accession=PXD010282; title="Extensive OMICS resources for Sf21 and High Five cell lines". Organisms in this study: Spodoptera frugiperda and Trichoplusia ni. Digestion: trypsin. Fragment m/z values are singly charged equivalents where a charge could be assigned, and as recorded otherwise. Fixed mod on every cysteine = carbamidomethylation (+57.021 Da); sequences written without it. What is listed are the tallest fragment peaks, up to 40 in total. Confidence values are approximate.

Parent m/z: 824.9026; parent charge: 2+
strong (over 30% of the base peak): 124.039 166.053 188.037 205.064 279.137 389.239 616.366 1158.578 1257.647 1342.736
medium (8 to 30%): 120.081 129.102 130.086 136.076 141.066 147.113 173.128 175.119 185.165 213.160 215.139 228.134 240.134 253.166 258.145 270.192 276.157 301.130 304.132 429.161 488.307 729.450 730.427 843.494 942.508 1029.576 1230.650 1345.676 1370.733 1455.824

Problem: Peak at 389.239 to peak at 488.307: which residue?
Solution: Observed 99.068, residue mass 99.068, matched to valine (V).

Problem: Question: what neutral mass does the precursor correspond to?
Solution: Neutral mass = 2 × (m/z − 1.00728) = 1647.791 Da.

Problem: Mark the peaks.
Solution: 147.113 [y1], 276.157 [y2], 389.239 [y3], 488.307 [y4], 616.366 [y6], 729.450 [y7], 843.494 [y8], 1029.576 [y9], 1230.650 [y11], 1345.676 [y12], 205.064 [b2], 304.132 [b3], 129.102 [y1-H2O], 130.086 [y1-NH3], 258.145 [y2-H2O], 141.066 [b2-CH4SO], 240.134 [b3-CH4SO], 228.134 [int(GAV)]

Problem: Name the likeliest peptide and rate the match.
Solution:
1. GM(ox)VDSNWNIGAVLEK (99%)

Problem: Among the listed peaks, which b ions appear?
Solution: b2 and b3.

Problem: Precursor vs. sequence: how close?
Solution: We calculate m/z 824.9036, so the error is -1.2 ppm.

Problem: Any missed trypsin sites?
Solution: There are none.

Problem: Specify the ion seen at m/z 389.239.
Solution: m/z: 389.239 | Ion: y3 | Description: the last 3 residues (LEK), charge 1+